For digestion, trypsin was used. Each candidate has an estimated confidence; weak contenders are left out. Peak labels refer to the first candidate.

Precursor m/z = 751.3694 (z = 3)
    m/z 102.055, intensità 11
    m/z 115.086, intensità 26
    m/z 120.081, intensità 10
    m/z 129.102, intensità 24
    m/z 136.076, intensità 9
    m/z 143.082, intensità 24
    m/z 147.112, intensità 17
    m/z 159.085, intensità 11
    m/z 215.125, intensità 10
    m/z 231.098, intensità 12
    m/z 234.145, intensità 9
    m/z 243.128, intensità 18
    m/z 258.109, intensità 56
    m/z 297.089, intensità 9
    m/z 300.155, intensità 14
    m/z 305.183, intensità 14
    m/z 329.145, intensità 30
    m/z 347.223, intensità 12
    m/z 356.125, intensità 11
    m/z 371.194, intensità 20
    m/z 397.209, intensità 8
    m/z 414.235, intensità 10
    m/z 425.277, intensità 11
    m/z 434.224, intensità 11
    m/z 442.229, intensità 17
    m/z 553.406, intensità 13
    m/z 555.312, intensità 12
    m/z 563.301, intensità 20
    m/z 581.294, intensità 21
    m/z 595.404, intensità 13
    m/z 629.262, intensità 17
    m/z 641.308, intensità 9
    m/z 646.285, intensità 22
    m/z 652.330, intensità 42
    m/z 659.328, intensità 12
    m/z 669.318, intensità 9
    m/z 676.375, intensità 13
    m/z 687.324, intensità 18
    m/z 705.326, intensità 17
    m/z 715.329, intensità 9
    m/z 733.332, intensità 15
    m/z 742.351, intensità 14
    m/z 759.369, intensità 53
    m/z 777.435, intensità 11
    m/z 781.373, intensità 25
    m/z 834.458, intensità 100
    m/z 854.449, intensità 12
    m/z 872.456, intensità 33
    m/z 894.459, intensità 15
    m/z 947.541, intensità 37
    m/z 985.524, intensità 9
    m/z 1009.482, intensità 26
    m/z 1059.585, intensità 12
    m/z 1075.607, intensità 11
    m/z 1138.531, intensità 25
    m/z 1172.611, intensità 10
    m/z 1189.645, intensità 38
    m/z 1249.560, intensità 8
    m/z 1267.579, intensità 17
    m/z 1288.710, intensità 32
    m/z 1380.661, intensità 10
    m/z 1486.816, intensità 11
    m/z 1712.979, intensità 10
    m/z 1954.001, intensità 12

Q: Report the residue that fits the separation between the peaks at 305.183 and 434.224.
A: The separation is 129.041, consistent with glutamate (E) at residue mass 129.043.

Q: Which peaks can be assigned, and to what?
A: 147.112 is y1 +K, 234.145 is y2 +S, 305.183 is y3 +A, 434.224 is y4 +E, 581.294 is y5 +F, 652.330 is y6 +A, 781.373 is y7 +E, 894.459 is y8 +L, 1009.482 is y9 +D, 1138.531 is y10 +E, 1267.579 is y11 +E, 1380.661 is y12 +I, 646.285 is b5, 759.369 is b6 +I, 872.456 is b7 +I, 129.102 is y1-H2O, 1249.560 is y11-H2O, 629.262 is b5-NH3, 742.351 is b6-NH3, 854.449 is b7-H2O, 371.194 is internal IQE, 102.055 is E immonium, 120.081 is F immonium

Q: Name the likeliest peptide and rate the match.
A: QM[Oxidation]IQEIIIEEDLEAFEASK [99%]

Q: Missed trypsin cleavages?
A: No site was missed.

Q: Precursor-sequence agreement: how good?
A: The m/z should be 751.3716 in theory, so the error is -2.9 ppm.